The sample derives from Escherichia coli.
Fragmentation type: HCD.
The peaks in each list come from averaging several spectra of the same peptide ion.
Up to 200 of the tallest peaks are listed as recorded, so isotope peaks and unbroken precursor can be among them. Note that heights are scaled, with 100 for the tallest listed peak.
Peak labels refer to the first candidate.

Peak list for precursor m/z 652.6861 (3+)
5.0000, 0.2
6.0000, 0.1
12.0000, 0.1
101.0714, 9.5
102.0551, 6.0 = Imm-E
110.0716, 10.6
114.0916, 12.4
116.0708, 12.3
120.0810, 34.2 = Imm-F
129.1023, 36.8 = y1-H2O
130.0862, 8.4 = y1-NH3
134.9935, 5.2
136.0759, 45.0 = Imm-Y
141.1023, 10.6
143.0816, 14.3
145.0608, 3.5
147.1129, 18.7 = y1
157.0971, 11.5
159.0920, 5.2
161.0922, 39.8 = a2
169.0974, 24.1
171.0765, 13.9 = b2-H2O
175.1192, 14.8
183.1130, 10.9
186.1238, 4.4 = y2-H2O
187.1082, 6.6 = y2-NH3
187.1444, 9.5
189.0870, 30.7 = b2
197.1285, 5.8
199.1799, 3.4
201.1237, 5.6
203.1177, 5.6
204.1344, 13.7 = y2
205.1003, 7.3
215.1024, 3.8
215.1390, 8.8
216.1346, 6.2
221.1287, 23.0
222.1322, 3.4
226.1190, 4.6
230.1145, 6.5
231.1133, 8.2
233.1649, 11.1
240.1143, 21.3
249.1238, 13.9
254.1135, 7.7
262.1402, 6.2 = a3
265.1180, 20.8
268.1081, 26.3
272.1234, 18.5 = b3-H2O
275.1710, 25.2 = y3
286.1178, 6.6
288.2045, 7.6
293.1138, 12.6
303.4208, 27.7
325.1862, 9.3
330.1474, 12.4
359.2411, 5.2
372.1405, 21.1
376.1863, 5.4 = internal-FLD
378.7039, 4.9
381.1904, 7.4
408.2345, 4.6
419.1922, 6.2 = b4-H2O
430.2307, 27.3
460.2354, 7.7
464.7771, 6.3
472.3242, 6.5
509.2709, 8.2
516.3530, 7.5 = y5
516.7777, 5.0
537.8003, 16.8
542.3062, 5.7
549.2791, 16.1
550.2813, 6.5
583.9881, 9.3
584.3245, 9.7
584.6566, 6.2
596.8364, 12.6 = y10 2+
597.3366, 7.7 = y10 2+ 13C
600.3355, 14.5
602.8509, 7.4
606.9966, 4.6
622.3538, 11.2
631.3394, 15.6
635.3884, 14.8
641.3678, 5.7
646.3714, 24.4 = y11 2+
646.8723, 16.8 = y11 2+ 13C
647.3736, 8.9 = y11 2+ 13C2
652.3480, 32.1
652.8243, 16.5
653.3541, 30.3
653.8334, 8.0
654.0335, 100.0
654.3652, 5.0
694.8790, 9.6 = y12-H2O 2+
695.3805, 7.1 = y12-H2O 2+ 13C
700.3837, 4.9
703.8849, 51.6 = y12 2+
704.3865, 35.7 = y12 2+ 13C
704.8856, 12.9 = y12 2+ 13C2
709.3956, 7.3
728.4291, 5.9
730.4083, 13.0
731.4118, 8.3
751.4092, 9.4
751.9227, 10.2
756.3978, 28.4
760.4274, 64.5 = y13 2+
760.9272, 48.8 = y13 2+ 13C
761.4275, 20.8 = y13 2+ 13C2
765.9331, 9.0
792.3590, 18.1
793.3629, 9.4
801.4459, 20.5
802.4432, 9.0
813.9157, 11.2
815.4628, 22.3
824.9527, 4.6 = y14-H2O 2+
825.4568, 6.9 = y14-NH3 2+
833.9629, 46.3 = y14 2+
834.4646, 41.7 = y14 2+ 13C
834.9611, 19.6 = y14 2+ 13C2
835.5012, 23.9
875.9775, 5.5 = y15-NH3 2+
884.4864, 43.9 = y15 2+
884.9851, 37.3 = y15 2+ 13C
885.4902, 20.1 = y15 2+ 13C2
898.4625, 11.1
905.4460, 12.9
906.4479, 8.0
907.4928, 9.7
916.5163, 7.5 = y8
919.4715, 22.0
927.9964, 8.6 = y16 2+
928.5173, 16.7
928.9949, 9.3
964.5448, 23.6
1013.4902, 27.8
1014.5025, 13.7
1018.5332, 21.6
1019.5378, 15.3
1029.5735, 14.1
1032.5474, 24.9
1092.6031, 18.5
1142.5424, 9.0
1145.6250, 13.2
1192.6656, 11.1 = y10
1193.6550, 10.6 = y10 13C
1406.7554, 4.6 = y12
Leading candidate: TSTFLDVYIERDLKAGK 99%
Modified residues: none | Calculated mass: 1955.0364 Da | Order taken from the database: Y8-I9, E10-D12, L13-K14